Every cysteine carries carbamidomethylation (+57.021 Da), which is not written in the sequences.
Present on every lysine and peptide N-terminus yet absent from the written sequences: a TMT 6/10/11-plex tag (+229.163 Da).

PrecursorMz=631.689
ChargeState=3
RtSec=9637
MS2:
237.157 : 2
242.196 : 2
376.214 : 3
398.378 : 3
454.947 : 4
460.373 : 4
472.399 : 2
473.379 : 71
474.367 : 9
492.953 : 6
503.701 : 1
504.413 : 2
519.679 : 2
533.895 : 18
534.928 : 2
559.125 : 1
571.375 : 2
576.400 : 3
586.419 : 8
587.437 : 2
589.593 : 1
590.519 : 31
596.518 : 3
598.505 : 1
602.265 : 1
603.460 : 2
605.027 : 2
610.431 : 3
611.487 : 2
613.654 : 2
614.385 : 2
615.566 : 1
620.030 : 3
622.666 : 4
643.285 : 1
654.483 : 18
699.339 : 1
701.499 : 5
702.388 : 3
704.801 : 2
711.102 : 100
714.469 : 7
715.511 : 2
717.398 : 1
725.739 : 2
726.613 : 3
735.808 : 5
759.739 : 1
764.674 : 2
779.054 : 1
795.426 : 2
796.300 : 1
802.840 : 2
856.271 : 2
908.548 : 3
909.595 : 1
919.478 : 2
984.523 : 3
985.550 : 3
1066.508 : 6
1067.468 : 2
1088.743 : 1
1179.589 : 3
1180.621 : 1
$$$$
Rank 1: GEVQM(+15.99)EFIQLPK (fairly high, 90%)
Formula: C80[13C]8H143N17[15N]2O24S; Calculated mass: 1892.0483 Da; Intensity explained: 7%; Bond coverage: 3 of 11; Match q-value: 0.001; Protein match: Microtubule-associated protein 2 (Map2, P20357); Position in protein: 1196-1207; Protein's organism: Mus musculus
Peak assignments:
y3: 586.42
y4: 714.47
b7: 1066.51
b8: 1179.59
y11-NH3(2+): 795.43

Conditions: Source organism: Mus musculus. enzyme=trypsin. Setup: Orbitrap Fusion Lumos, CID.